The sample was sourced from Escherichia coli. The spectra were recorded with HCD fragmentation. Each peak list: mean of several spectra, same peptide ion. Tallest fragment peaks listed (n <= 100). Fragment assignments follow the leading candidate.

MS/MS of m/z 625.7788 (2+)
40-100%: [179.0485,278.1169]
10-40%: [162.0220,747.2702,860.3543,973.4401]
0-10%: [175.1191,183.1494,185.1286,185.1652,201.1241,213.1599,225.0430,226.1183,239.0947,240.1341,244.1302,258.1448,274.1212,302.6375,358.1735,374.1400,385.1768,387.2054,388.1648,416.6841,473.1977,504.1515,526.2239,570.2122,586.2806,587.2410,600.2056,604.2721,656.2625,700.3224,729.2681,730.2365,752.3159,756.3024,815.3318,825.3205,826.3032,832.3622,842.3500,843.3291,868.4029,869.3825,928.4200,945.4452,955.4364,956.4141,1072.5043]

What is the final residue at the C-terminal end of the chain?
That is cysteine (C).

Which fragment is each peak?
y1: 179.0485
y2: 278.1169
b7: 860.3543
b8: 973.4401
b6: 747.2702
b7-NH3: 843.3291
b8-NH3: 956.4141
b9: 1072.5043
a8: 945.4452
a7: 832.3622
b6 2+: 374.1400
b6-NH3: 730.2365
b4: 473.1977
internal IV-CO: 185.1652
b5: 587.2410
internal NDNC[+57.0215]: 504.1515
internal C[+57.0215]I: 274.1212
b8-H2O: 955.4364
b2-H2O: 226.1183
b7-H2O: 842.3500
internal IV: 213.1599
b2: 244.1302
internal NC[+57.0215]I: 388.1648
b5-NH3: 570.2122
b3: 358.1735
internal C[+57.0215]II: 387.2054
b6-H2O: 729.2681

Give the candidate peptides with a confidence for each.
* DKNDNC[+57.0215]IIVC[+57.0215], 99%

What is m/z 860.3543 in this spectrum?
m/z 860.3543 is assigned as b7, that is, the first 7 residues (DKNDNCI), charge 1+.

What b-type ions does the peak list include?
b2, b3, b4, b5, b6, b7, b8 and b9.